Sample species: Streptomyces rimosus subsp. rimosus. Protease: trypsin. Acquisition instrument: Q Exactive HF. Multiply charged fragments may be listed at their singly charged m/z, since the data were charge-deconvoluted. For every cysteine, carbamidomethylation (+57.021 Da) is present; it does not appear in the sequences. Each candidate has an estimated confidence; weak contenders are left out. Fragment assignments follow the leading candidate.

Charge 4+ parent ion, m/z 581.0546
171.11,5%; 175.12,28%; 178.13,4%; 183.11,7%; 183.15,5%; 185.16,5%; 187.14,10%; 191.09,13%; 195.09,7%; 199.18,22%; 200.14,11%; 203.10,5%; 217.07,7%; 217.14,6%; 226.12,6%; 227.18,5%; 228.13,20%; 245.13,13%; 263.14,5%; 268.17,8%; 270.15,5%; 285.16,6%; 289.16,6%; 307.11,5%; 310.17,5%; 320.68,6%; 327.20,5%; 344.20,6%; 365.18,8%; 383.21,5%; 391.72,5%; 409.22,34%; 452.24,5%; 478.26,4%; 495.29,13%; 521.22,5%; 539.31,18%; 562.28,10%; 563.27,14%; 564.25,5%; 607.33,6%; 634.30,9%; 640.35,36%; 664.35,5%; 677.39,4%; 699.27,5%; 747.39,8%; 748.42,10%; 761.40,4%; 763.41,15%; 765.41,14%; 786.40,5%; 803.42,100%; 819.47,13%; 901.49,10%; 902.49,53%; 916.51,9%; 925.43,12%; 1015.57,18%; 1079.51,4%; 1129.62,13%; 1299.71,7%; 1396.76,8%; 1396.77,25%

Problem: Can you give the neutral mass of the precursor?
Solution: 2320.189 Da; that is (m/z − 1.00728) times 4.

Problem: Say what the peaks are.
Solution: y1 at 175.12; y2 at 289.16; y4 at 539.31; y4 2+ at 270.15; y5 at 640.35; y5 2+ at 320.68; y6 at 803.42; y7 at 902.49; y8 at 1015.57; y9 at 1129.62; y11 at 1299.71; y12 at 1396.77; b2 at 227.18; b5 at 607.33; b6 at 664.35; b7 at 765.41; b7 2+ at 383.21; b8 at 925.43; b10 at 1079.51; y6-NH3 at 786.40; b7-H2O at 747.39; a2 at 199.18; internal-LG at 171.11; internal-GH at 195.09; internal-LN-CO at 200.14; internal-LN at 228.13; internal-VY at 263.14; internal-PGL at 268.17; internal-GLN at 285.16; internal-NLV at 327.20; internal-PGLNL at 495.29

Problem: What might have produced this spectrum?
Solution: LLGHWGTCPGLNLVYTHLNR
Conf.: secure

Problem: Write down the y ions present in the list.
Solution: y1, y2, y4, y5, y6, y7, y8, y9, y11 and y12.

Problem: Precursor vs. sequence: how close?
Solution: That is an error of -0.3 ppm, since the calculated m/z is 581.0547.